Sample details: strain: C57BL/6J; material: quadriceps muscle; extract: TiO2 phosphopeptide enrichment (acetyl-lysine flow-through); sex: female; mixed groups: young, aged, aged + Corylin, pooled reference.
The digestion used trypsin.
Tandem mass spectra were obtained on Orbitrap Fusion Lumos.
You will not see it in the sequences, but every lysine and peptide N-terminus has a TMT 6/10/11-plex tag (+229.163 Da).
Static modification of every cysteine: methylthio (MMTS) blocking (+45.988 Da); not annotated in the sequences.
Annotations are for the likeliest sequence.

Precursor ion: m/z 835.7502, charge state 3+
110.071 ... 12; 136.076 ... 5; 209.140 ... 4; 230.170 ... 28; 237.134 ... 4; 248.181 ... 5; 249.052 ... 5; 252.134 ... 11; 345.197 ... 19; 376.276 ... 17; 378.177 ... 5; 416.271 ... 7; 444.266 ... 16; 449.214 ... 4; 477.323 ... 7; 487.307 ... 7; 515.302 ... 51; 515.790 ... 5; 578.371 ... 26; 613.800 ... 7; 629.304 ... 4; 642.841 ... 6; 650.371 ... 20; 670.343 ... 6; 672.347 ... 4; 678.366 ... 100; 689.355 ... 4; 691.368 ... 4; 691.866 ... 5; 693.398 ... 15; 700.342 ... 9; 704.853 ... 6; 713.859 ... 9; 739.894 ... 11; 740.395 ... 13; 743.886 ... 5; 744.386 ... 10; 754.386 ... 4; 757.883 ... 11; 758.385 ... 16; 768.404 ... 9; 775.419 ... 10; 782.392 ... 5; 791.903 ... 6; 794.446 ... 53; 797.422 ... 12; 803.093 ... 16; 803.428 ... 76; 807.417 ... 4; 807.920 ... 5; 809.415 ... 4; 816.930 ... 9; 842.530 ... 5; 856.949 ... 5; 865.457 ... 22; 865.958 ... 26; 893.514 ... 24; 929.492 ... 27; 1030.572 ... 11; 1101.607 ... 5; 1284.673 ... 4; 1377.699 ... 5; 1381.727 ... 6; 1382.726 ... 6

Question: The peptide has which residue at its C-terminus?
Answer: K, lysine.

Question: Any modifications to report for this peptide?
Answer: Yes, namely phosphorylation on S10.

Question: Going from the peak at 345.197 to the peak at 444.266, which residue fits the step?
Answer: The gap is 99.069, which matches valine (V), residue mass 99.068.

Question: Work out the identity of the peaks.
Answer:
110.071	Imm-H
136.076	Imm-Y
209.140	internal-HV-CO
230.170	tag ion
237.134	internal-HV
252.134	internal-PPG
345.197	b1
376.276	y1
416.271	a2
444.266	b2
477.323	y2
487.307	a3
515.302	b3
515.790	y7++
578.371	y3
642.841	y10-H3PO4++
650.371	a4
678.366	b4
691.368	y11-H3PO4++
691.866	y11-H3PO4++ isotope
693.398	y4
739.894	y12-H3PO4++
740.395	y12-H3PO4++ isotope
757.883	b13-H3PO4++
758.385	b13-H3PO4++ isotope
768.404	y13-H3PO4++
775.419	b5
794.446	y5
803.093	prec-H3PO4+++
807.417	b14-H3PO4++
807.920	b14-H3PO4++ isotope
816.930	y14-H3PO4++
865.457	y15-H3PO4++
865.958	y15-H3PO4++ isotope
893.514	y6
929.492	b7
1030.572	y7
1101.607	y8
1284.673	y10-H3PO4
1377.699	b12-H3PO4
1381.727	y11-H3PO4
1382.726	y11-H3PO4 isotope

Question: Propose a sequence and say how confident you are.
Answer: DVAYPPGPPS[Phospho]NAHVTDTTK
Probability correct: 0.99